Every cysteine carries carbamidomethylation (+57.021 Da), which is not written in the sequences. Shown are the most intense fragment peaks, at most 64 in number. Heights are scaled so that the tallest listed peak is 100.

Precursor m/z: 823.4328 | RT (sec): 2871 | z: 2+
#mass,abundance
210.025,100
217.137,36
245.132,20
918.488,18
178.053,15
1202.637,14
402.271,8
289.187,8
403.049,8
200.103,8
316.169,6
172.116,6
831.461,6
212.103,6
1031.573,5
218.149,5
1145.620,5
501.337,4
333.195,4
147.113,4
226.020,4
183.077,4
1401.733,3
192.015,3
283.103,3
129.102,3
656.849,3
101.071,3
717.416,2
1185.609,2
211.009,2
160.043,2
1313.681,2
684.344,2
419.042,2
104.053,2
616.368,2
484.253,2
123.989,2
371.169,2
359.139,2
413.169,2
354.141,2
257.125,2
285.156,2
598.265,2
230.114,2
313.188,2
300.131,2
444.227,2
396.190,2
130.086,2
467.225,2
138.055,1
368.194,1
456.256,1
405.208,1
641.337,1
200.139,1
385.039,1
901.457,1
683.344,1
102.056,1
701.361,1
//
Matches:
1. MIAQGNLSNTDVLAAK	0.99
Mods: none
Elemental formula: C69H120N20O24S
Theoretical neutral mass: 1644.8505 Da
Precursor error: +0.3 ppm
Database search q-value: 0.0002
Organism: Felis catus
Order not fixed by the main ion series: M1-I2
Identified fragments: 147.113 [y1] | 218.149 [y2] | 289.187 [y3] | 402.271 [y4] | 501.337 [y5] | 616.368 [y6] | 717.416 [y7] | 831.461 [y8] | 918.488 [y9] | 1031.573 [y10] | 1145.620 [y11] | 1202.637 [y12] | 1401.733 [y14] | 245.132 [b2] | 316.169 [b3] | 444.227 [b4] | 129.102 [y1-H2O] | 130.086 [y1-NH3] | 200.139 [y2-H2O] | 901.457 [y9-NH3] | 1185.609 [y12-NH3] | 656.849 [y13-H2O 2+] | 598.265 [b6-NH3] | 217.137 [a2] | 200.103 [AQ internal] | 257.125 [AQG internal] | 285.156 [GNL internal] | 300.131 [QGN internal] | 313.188 [IAQ internal] | 371.169 [AQGN internal] | 101.071 [immonium Q] | 104.053 [immonium M]

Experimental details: Organism(s): Felis catus. Experimental condition: strain: domestic short hair; material: kidney; health: AA amyloidosis with renal failure; setting: animal shelter. The peptides come from proteins digested with trypsin. Acquisition details: instrument Q Exactive, fragmentation HCD.